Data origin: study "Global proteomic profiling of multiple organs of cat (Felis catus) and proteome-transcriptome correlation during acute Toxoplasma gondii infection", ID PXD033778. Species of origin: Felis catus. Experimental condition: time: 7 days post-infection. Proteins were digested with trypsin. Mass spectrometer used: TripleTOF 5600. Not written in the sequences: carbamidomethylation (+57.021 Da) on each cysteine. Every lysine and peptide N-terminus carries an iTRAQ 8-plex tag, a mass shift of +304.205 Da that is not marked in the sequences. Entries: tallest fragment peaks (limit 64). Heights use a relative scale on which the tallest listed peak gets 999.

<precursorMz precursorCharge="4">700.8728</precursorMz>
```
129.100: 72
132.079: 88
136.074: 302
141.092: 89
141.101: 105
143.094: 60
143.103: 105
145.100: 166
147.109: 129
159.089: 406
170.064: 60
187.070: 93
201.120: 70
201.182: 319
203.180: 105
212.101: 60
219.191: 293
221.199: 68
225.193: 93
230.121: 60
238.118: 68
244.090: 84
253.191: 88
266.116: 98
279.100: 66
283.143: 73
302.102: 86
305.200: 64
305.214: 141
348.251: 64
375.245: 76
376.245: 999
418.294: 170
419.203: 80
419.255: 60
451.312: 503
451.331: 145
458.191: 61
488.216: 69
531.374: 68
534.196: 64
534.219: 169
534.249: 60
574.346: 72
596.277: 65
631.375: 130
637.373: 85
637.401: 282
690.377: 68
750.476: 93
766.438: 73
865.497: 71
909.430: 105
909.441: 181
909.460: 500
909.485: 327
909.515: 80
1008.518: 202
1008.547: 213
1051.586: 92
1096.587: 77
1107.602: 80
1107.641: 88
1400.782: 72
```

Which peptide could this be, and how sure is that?
APTGYDVVAQTADGVDADLWK
How sure: confident
Also possible: none

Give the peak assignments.
451.312 y1 | 637.401 y2 | 750.476 y3 | 865.497 y4 | 1051.586 y6 | 376.245 b1 | 574.346 b3 | 631.375 b4 | 909.460 b6 | 1008.518 b7 | 1107.602 b8 | 348.251 a1 | 187.070 internal AD | 244.090 internal ADG | 534.219 internal PTGYD | 136.074 imm. Y | 159.089 imm. W

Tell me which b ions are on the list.
b1, b3, b4, b6, b7 and b8.

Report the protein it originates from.
Multivesicular body subunit 12B (MVB12B, A0ABI8A1U3), residues 60 to 80.

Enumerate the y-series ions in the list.
y1, y2, y3, y4 and y6.